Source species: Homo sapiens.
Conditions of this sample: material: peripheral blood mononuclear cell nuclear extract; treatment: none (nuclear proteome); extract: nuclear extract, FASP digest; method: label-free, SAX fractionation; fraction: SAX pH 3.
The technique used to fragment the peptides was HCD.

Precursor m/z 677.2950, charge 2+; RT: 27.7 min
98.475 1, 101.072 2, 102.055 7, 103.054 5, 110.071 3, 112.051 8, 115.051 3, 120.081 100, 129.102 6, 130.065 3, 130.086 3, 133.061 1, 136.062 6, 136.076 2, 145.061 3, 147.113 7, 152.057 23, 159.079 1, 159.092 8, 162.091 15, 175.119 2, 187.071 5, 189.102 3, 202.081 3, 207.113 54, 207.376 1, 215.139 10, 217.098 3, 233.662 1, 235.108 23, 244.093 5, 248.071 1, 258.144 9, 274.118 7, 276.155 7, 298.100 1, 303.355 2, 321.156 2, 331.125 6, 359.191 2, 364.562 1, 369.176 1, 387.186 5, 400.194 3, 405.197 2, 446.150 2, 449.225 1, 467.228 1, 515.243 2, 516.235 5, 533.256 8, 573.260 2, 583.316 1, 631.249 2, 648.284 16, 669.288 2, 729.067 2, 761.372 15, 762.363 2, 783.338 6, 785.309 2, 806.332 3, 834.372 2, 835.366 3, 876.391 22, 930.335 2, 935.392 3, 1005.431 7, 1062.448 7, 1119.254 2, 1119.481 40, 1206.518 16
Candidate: FSGGEDLDQEEK
Confidence: 99%
Lower-ranked matches: -
Modified residues: none
Monoisotopic mass: 1352.5732 Da
Precursor mass error: +1.7 ppm
Cleavages seen: 11 of 11
Taxon: Homo sapiens
Residues the ladder does not order: none
What each peak is:
101.072  Imm-Q
102.055  Imm-E
115.051  GG internal
120.081  Imm-F
129.102  y1-H2O
130.086  y1-NH3
145.061  SG internal
147.113  y1
187.071  GE internal
202.081  SGG internal
207.113  a2
217.098  b2-H2O
235.108  b2
244.093  DQ internal
258.144  y2-H2O
274.118  b3-H2O
276.155  y2
331.125  SGGE internal
387.186  y3-H2O
405.197  y3
515.243  y4-H2O
516.235  y4-NH3
533.256  y4
631.249  y5-NH3
648.284  y5
761.372  y6
876.391  y7
1005.431  y8
1062.448  y9
1119.481  y10
1206.518  y11